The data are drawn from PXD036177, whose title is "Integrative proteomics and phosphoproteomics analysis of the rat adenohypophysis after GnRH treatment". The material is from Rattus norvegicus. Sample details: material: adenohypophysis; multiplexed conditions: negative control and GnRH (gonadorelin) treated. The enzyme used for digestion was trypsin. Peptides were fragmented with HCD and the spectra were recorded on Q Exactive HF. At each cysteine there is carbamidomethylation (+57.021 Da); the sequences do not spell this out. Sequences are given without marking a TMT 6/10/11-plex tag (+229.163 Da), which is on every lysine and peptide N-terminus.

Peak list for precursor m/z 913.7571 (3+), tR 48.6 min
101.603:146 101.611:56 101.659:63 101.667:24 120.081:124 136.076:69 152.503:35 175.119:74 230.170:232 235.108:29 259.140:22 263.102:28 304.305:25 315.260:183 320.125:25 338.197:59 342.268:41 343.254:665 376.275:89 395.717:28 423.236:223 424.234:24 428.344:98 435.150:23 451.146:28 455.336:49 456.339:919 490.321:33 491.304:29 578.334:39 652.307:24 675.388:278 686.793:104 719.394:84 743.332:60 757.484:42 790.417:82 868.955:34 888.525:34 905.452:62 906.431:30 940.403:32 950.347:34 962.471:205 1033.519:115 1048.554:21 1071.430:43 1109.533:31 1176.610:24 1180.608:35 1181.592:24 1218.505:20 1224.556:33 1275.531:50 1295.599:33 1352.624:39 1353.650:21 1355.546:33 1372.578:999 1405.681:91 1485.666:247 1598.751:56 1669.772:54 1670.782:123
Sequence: FIGGDAGDAFDGYDFGDDPSDK 0.98
PTMs: only the fixed ones
Elemental formula: C116[13C]8H173N25[15N]2O43
Calculated monoisotopic mass: 2738.2390 Da
Explained intensity: 26%
Cleavages seen: 15 of 21
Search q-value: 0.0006
Protein's organism: Rattus norvegicus
Precursor neutral mass: 2738.249 Da
Peptide ends: one end was not made by the enzyme
Residues the ladder does not order: F1-I2, G3-D5, G7-D8, F10-D11, F15-G16
Fragment annotation:
376.275  y(1)
491.304  y(2)
578.334  y(3)
675.388  y(4)
338.197  y(4)^2+
395.717  y(5)^2+
905.452  y(6)
1109.533  y(8)
1224.556  y(9)
490.321  b(2)
719.394  b(5)
790.417  b(6)
962.471  b(8)
1033.519  b(9)
1295.599  b(11)
1352.624  b(12)
320.125  FDG internal
435.150  DFGD internal
451.146  DGYD internal
120.081  imm(F)
136.076  imm(Y)
230.170  whole tag